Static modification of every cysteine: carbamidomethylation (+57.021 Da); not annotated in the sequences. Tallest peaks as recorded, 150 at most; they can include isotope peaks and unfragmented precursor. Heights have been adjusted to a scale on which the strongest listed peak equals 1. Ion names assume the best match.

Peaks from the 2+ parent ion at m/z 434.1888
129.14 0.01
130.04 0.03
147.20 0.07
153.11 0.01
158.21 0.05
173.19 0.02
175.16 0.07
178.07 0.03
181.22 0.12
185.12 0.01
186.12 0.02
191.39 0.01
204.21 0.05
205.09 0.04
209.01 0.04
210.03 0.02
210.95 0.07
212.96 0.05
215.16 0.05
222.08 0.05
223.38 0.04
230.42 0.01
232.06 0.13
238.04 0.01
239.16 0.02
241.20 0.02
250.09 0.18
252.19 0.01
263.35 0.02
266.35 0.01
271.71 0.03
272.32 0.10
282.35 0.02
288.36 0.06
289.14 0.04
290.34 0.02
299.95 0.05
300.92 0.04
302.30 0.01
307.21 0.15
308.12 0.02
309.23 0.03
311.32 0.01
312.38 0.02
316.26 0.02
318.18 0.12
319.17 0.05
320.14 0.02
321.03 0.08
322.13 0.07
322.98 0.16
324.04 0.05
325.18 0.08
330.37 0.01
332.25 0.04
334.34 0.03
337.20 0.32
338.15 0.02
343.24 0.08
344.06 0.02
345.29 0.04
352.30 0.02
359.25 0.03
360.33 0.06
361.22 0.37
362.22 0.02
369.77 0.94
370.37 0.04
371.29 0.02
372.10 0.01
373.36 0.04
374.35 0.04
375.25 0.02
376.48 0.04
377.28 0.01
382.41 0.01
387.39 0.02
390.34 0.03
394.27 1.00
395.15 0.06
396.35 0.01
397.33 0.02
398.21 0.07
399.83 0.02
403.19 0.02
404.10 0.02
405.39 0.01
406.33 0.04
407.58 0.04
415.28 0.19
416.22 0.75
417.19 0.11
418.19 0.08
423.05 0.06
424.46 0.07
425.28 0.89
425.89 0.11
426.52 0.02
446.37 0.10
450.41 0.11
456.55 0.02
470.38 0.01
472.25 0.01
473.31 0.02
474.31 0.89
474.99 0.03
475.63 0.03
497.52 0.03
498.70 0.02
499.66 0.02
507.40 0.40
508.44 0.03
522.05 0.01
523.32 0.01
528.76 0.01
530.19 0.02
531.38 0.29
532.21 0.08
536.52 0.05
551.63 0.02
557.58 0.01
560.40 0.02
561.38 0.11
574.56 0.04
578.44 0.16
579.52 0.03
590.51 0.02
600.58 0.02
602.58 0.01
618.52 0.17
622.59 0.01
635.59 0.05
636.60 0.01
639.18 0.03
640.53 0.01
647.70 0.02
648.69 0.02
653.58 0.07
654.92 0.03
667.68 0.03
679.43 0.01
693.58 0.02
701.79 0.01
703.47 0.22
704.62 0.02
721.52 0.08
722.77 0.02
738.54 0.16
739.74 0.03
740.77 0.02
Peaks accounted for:
y1+: 147.20
y2+: 307.21
b3-H2O+: 343.24
b3+: 361.22
b3+ isotope: 362.22
y3+: 394.27
y3+ isotope: 395.15
prec-H2O++: 425.28
b4+: 474.31
y4+: 507.40
y4+ isotope: 508.44
b5+: 561.38
y5+: 578.44
y5+ isotope: 579.52
Candidates:
1) CEAISCK [highly likely]
Molecular formula: C33H58N10O13S2 | Monoisotopic mass: 866.3626 Da | Mass error: +0.5 ppm | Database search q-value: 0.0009 | Protein: Sushi, von Willebrand factor type A, EGF and pentraxin domain-containing protein 1 (SVEP1, Q4LDE5) | Species: Homo sapiens | Order taken from the database: C1-E2

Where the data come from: Organism: Homo sapiens. The study looks for proteins, especially RNA degradation factors, that bind to the human Pumilio proteins PUM1 and PUM2. FLAG-tagged Pumilio proteins were immunoprecipitated from human cells and the co-purifying proteins were identified by mass spectrometry. Sample details: extract: FLAG immunoprecipitate. Proteolysis: trypsin. Spectra were acquired on LTQ Orbitrap XL. Low-resolution MS/MS; allow 0.5 m/z on fragment masses.